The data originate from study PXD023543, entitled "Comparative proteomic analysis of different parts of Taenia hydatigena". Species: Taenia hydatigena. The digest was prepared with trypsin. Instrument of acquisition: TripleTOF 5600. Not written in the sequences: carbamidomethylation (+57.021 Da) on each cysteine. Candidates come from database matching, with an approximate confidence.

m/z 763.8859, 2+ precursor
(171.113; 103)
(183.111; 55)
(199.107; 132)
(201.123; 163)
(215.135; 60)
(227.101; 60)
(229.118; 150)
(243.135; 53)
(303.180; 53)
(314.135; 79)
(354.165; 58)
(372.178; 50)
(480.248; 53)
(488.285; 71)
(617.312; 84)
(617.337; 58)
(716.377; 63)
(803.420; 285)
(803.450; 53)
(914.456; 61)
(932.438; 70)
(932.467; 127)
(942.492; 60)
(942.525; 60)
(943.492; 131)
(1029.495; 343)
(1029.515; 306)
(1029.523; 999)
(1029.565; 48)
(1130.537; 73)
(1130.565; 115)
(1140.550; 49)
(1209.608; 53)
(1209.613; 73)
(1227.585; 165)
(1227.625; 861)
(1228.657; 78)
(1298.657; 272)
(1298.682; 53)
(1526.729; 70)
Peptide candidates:
1) EVAPTPESVEEALR (99%)
Modified residues: none
Explained intensity: 63%
Backbone bonds with an ion: 7 of 13
Precursor neutral mass: 1525.757 Da
Matched peaks:
m/z 171.113: VA internal
m/z 199.107: PT internal
m/z 201.123: a2+
m/z 227.101: PE internal
m/z 229.118: b2+
m/z 314.135: PES internal
m/z 480.248: b5-H2O+
m/z 488.285: y4+
m/z 803.420: y7+
m/z 914.456: y8-H2O+
m/z 932.467: y8+
m/z 1029.523: y9+
m/z 1130.565: y10+
m/z 1209.613: y11-H2O+
m/z 1227.625: y11+
m/z 1298.657: y12+